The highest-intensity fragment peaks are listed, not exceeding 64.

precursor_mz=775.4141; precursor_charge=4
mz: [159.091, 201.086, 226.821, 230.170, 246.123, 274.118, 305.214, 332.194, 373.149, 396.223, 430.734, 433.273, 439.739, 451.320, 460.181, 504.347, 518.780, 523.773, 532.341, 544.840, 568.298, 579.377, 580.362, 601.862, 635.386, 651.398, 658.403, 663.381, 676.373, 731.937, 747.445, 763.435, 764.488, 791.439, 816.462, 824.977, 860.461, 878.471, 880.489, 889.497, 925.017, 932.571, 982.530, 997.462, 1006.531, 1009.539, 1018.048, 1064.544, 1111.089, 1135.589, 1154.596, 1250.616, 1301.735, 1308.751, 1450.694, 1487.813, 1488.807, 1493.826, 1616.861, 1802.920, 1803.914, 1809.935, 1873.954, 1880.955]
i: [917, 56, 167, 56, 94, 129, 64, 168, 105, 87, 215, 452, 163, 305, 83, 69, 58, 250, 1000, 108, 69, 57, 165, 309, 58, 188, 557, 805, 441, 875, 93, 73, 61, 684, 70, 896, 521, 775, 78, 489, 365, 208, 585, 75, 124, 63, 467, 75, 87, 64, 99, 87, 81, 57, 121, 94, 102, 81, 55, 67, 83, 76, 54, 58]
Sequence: [+304.2071]-QVMQSWADAEWFLNRPALAEK[+304.2071]
Match probability: 99%
Mods: a TMTpro tag on the N-terminus and a TMTpro tag on K21 | Elemental formula: C129[13C]14H218N32[15N]4O38S | Theoretical neutral mass: 3097.6305 Da | Precursor mass error: -1.0 ppm | Share of listed intensity explained: 81%
Assigned peaks:
ion	m/z
imm(W)	159.091
int. AE	201.086
int. SW-CO	246.123
int. SW	274.118
whole tag	305.214
int. WAD	373.149
b1	433.273
y1	451.320
int. SWAD	460.181
a2	504.347
b2	532.341
y7++	544.840
y2	580.362
y8++	601.862
a3	635.386
y3	651.398
y9++	658.403
b3	663.381
y10++	731.937
y4	764.488
b4	791.439
y11-NH3++	816.462
y11++	824.977
b5-H2O	860.461
b5	878.471
y12-H2O++	880.489
y12++	889.497
y13++	925.017
y6	932.571
y14++	982.530
y15-NH3++	1009.539
y15++	1018.048
b6	1064.544
y16++	1111.089
b7	1135.589
y17++	1154.596
b8	1250.616
b10	1450.694

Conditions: Digestion of the proteins employed trypsin. Analysis was carried out on Orbitrap Fusion Lumos.